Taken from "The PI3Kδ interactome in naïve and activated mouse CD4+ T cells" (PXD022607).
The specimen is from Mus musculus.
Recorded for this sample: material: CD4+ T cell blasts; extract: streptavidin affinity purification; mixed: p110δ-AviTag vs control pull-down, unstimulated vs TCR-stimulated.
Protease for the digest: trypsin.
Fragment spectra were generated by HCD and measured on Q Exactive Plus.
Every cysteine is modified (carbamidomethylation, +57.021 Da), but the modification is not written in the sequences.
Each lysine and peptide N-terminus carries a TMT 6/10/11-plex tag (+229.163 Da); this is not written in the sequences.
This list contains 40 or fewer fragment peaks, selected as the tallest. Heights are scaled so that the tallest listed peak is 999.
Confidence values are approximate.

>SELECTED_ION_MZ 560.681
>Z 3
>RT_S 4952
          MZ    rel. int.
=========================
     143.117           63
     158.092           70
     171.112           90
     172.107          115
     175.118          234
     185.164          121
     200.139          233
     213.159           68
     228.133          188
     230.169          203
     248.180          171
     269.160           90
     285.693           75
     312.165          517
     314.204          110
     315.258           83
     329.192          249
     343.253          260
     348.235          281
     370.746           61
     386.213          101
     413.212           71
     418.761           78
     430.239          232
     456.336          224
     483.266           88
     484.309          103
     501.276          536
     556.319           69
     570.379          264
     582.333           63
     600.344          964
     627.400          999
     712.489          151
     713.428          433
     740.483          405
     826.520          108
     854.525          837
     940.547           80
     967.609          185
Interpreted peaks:
- 627.400: b4
- 600.344: y6
- 854.525: b6
- 501.276: y5
- 312.165: y3-NH3
- 713.428: y7
- 740.483: b5
- 570.379: b3
- 343.253: b1
- 329.192: y3
- 175.118: y1
- 200.139: int(LN-CO)
- 430.239: y4
- 456.336: b2
- 230.169: intact tag
- 228.133: int(LN)
- 967.609: b7
- 712.489: a5
- 185.164: int(IV-CO)
- 171.112: int(GI)
- 483.266: y5-H2O
- 315.258: a1
- 940.547: y9
- 413.212: y4-NH3
- 158.092: y1-NH3
- 213.159: int(IV)
- 143.117: int(GI-CO)
- 582.333: y6-H2O
Suggested sequence: LLNGINIIVATPGR (confidence 0.99)
Mods: only the fixed ones
Chemical formula: C73[13C]4H135N20[15N]O20
Calculated monoisotopic mass: 1679.0297 Da
Matched intensity: 85%
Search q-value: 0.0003
Protein match: ATP-dependent RNA helicase DDX18 (Ddx18, Q8K363)
Location: 288-301
Taxon: Mus musculus